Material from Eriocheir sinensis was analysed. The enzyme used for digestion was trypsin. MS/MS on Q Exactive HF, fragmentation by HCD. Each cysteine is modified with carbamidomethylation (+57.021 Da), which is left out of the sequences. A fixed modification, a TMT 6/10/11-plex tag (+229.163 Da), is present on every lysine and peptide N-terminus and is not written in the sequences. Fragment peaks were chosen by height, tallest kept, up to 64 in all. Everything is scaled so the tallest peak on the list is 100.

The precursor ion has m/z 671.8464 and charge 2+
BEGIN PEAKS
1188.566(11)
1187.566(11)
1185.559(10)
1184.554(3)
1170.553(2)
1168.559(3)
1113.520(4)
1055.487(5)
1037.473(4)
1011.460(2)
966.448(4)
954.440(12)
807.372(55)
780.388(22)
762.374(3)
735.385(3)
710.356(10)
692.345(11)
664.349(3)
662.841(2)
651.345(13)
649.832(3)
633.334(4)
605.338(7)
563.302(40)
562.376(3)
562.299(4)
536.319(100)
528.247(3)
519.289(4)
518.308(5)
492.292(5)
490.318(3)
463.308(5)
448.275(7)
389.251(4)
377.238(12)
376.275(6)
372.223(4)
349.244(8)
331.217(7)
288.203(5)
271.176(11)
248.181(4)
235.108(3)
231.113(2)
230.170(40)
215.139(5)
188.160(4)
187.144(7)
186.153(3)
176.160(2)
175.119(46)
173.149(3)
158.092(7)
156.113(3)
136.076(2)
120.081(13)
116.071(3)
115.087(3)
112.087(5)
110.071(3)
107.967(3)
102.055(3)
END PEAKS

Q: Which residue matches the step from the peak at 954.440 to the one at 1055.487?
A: Gap of 101.047 observed, consistent with residue mass 101.048 for threonine (T).

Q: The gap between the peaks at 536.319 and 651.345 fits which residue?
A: Between the peaks lies a gap of 115.026, matching asparagine (N) with deamidation, for which the residue mass is 115.027.

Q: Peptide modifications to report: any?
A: Yes - deamidation on N5.

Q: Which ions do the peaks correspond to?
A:
- y1 +R, 175.119
- y2 +L, 288.203
- y3 +T, 389.251
- y4 +F, 536.319
- y5 +N(+0.98), 651.345
- y6 +E, 780.388
- y8 +AD, 966.448
- b1 +F, 377.238
- b2 +A, 448.275
- b3 +D, 563.302
- b4 +E, 692.345
- b5 +N(+0.98), 807.372
- b6 +F, 954.440
- b7 +T, 1055.487
- y1-17, 158.092
- y2-17, 271.176
- y3-17, 372.223
- y4-18, 518.308
- y4-17, 519.289
- y5-18, 633.334
- y6-18, 762.374
- b7-18, 1037.473
- a1, 349.244
- a4, 664.349
- parent-18(2+), 662.841
- int. TL-28, 187.144
- int. TL, 215.139
- Imm-E, 102.055
- Imm-R-17, 112.087
- Imm-F, 120.081
- intact tag, 230.170

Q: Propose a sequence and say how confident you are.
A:
- FADEN(+0.98)FTLR [99%]

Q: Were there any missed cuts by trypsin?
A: No, none.